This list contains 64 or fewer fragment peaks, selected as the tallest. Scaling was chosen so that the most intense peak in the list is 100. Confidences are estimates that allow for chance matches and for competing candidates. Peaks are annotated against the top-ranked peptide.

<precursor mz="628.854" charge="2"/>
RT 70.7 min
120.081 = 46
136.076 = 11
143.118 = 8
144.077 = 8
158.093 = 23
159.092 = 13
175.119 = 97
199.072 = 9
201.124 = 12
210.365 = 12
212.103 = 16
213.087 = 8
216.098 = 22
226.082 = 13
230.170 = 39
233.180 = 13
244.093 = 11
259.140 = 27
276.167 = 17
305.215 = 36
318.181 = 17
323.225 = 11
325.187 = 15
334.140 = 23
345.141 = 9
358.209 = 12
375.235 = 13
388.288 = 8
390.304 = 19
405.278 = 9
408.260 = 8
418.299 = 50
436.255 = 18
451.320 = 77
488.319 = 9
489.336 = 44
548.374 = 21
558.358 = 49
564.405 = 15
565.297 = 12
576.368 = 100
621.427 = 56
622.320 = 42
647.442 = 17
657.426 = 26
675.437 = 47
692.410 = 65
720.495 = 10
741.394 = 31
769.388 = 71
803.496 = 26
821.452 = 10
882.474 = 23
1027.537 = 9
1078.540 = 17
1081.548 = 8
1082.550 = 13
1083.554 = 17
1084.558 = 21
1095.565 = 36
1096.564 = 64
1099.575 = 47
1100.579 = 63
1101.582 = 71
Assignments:
175.12: y1
276.17: y2
375.24: y3
488.32: y4
692.41: y6
821.45: y7
436.26: b1
565.30: b2
622.32: b3
769.39: b4
882.47: b5
158.09: y1-NH3
259.14: y2-NH3
358.21: y3-NH3
408.26: a1
741.39: a4
318.18: internal GFI
334.14: internal EGF
120.08: F immonium
305.22: cleaved tag
Matches:
1. [+304.2071]-MEGFIVTR 0.99
PTMs: a TMTpro tag on the N-terminus; Monoisotopic mass: 1255.6919 Da; Share of listed intensity explained: 34%; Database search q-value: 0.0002

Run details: Species of origin: Rattus norvegicus. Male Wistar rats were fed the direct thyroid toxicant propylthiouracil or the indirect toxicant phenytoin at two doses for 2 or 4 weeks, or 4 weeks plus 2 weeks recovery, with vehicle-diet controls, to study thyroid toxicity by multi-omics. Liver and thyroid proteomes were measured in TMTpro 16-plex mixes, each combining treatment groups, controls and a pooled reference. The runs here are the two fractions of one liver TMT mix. Recorded for this sample: strain: Wistar (RjHan:WI), male; material: liver; fraction: 1. Enzymatic digestion was performed using trypsin. Instrument: Q Exactive HF (fragmentation by HCD).